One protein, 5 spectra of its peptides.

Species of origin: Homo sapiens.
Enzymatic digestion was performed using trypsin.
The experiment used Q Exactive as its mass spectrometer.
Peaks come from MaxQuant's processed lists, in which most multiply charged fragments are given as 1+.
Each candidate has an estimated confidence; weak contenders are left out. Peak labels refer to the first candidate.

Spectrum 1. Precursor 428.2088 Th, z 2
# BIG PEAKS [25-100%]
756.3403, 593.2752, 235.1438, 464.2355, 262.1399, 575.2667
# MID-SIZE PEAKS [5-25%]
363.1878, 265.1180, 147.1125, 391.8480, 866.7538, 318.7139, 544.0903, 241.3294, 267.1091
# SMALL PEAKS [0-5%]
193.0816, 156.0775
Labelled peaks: [(147.1125, "y1 +K"), (262.1399, "y2 +D"), (363.1878, "y3 +T"), (464.2355, "y4 +T"), (593.2752, "y5 +E"), (756.3403, "y6 +Y"), (575.2667, "y5-H2O"), (235.1438, "a2")]
Top hit: VYETTDK, secure, 99%

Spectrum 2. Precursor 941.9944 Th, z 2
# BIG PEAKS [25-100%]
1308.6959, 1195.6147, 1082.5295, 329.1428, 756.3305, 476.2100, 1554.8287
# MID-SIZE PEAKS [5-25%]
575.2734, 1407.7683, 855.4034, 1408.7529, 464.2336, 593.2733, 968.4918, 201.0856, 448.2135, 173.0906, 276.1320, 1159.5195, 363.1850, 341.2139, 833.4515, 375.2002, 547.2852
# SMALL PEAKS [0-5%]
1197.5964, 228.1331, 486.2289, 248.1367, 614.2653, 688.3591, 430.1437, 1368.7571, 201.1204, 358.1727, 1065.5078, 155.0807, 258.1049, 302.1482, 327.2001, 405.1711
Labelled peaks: [(363.1850, "y3 +TDK"), (464.2336, "y4 +T"), (593.2733, "y5 +E"), (756.3305, "y6 +Y"), (855.4034, "y7 +V"), (968.4918, "y8 +L"), (1082.5295, "y9 +N"), (1195.6147, "y10 +L"), (1308.6959, "y11 +L"), (1407.7683, "y12 +V"), (1554.8287, "y13 +F"), (201.0856, "b2 +AE"), (329.1428, "b3 +Q"), (476.2100, "b4 +F"), (575.2734, "b5 +V"), (688.3591, "b6 +L"), (1065.5078, "y9-NH3"), (173.0906, "a2"), (448.2135, "a4"), (547.2852, "a5"), (228.1331, "internal LN"), (248.1367, "internal QF-CO"), (258.1049, "internal EQ"), (276.1320, "internal QF"), (327.2001, "internal NLV"), (341.2139, "internal LLN"), (375.2002, "internal QFV"), (405.1711, "internal EQF")]
Top hit: AEQFVLLNLVYETTDK, secure, 99%

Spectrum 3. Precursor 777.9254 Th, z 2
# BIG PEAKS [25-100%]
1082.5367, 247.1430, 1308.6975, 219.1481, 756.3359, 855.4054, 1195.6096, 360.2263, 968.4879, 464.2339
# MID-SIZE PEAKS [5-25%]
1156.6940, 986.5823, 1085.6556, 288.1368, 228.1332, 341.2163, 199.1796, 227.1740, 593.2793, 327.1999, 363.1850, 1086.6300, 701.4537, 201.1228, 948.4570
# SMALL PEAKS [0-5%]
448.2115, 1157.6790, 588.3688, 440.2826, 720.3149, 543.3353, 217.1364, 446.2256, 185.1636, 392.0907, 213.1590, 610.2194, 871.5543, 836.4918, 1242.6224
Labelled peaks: [(363.1850, "y3 +TDK"), (464.2339, "y4 +T"), (593.2793, "y5 +E"), (756.3359, "y6 +Y"), (855.4054, "y7 +V"), (968.4879, "y8 +L"), (1082.5367, "y9 +N"), (1195.6096, "y10 +L"), (1308.6975, "y11 +L"), (247.1430, "b2 +FV"), (360.2263, "b3 +L"), (446.2256, "y4-H2O"), (219.1481, "a2"), (185.1636, "internal VL-CO"), (199.1796, "internal LL-CO"), (213.1590, "internal VL"), (227.1740, "internal LL"), (228.1332, "internal LN"), (327.1999, "internal NLV"), (341.2163, "internal LLN"), (440.2826, "internal VLLN")]
Top hit: FVLLNLVYETTDK, secure, 99%

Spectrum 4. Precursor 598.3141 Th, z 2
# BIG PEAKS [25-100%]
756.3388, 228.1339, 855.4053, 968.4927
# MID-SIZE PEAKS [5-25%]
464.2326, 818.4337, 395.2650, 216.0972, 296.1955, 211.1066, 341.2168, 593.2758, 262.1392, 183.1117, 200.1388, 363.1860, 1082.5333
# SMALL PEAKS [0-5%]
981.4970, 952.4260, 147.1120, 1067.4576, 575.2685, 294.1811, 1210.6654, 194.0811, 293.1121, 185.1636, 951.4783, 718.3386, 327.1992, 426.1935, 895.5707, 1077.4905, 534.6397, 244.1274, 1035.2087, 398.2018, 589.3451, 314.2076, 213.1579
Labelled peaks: [(147.1120, "y1 +K"), (262.1392, "y2 +D"), (363.1860, "y3 +T"), (464.2326, "y4 +T"), (593.2758, "y5 +E"), (756.3388, "y6 +Y"), (855.4053, "y7 +V"), (968.4927, "y8 +L"), (1082.5333, "y9 +N"), (228.1339, "b2 +LN"), (341.2168, "b3 +L"), (244.1274, "y2-H2O"), (575.2685, "y5-H2O"), (211.1066, "b2-NH3"), (200.1388, "a2"), (185.1636, "internal LV-CO"), (213.1579, "internal LV"), (293.1121, "internal YE"), (327.1992, "internal NLV")]
Top hit: LNLVYETTDK, secure, 99%

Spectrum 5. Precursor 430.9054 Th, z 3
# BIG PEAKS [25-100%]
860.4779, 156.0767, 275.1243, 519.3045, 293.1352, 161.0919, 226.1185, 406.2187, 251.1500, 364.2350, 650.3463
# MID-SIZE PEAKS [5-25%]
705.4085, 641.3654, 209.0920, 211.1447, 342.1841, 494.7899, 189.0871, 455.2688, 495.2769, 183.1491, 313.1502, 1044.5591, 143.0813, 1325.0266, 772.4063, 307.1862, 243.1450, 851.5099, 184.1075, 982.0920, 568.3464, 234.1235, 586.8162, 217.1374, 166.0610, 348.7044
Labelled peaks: [(156.0767, "y1 +H"), (293.1352, "y2 +H"), (406.2187, "y3 +I"), (519.3045, "y4 +I"), (650.3463, "y5 +M"), (860.4779, "y7 +PL"), (494.7899, "y8++ +K"), (189.0871, "b2 +TS"), (641.3654, "b6"), (772.4063, "b7 +M"), (275.1243, "y2-H2O"), (586.8162, "y10-NH3++"), (161.0919, "a2"), (183.1491, "internal PL-CO"), (211.1447, "internal PL"), (243.1450, "internal NK"), (251.1500, "internal IH"), (342.1841, "internal PLM"), (364.2350, "internal IIH"), (455.2688, "internal PLMI"), (495.2769, "internal MIIH"), (705.4085, "internal PLMIIH")]
Top hit: TSNKPLMIIHH, secure, 99%

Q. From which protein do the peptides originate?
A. Anterior gradient protein 2 homolog (AGR2, O95994).

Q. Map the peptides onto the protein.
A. TSNKPLMIIHH (67-77), AEQFVLLNLVYETTDK (101-116), FVLLNLVYETTDK (104-116), LNLVYETTDK (107-116), VYETTDK (110-116).

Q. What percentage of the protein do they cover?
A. That is 27 of 175 residues, so 15%.